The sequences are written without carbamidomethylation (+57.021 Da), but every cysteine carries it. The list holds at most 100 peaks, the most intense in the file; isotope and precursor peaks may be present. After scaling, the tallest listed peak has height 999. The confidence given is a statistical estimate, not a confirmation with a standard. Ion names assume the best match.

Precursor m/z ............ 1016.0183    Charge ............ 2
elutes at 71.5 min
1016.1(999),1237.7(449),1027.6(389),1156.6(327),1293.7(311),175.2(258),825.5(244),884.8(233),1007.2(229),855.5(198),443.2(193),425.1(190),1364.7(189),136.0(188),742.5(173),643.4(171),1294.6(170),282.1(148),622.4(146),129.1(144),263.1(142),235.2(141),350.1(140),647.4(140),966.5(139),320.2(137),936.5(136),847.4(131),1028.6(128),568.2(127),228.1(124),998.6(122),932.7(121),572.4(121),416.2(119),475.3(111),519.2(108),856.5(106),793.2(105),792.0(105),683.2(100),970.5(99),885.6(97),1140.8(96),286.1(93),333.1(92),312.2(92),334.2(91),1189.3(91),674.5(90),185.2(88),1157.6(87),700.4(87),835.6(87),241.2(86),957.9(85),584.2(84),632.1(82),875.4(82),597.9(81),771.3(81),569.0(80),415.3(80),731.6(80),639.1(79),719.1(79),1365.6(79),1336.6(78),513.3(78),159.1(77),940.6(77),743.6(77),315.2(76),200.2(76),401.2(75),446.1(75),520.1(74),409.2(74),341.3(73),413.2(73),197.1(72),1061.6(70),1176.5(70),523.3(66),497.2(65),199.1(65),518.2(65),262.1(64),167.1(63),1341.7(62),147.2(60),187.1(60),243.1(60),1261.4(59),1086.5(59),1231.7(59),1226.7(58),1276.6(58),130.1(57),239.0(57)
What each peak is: 175.2 (y1 +R) | 416.2 (y3 +IQ) | 572.4 (y5 +GV) | 643.4 (y6 +A) | 742.5 (y7 +V) | 855.5 (y8 +I) | 970.5 (y9 +D) | 1027.6 (y10 +G) | 1156.6 (y11 +E) | 1293.7 (y12 +H) | 647.4 (y12++) | 1364.7 (y13 +A) | 792.0 (y15++ +FA) | 966.5 (y18++ +YGE) | 263.1 (b2 +VY) | 320.2 (b3 +G) | 875.4 (b8) | 1061.6 (b10 +EG) | 1176.5 (b11 +D) | 235.2 (a2) | 847.4 (a8) | 1007.2 (p-H2O++) | 136.0 (Imm-Y) | 743.6 (y7 isotope) | 856.5 (y8 isotope) | 1028.6 (y10 isotope) | 1157.6 (y11 isotope) | 1294.6 (y12 isotope) | 1365.6 (y13 isotope)
Top hit: VYGEFAAHEGDIVAGVIQR - 0.99
PTMs: none
Theoretical neutral mass: 2030.0221 Da
Bond coverage: 15 of 18
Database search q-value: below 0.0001
Protein: Transcription termination/antitermination protein NusA (nusA, I7G703)
Taxon: Mycolicibacterium smegmatis
Observed mass: 2030.022 Da
Order not shown by the fragments: F5-A6, G15-V16, I17-Q18

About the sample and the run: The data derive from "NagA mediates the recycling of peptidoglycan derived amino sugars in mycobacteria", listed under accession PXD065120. The biological source of the sample is Mycolicibacterium smegmatis. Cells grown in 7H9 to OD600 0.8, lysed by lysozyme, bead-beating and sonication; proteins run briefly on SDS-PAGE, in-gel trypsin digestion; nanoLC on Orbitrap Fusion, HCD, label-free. Sample details: material: whole cells; medium: Middlebrook 7H9; time: mid-exponential phase (OD600 0.8); genotype: nagA deletion mutant. Digested with trypsin. Acquisition instrument: Orbitrap Fusion. Low-resolution MS/MS; allow 0.5 m/z on fragment masses.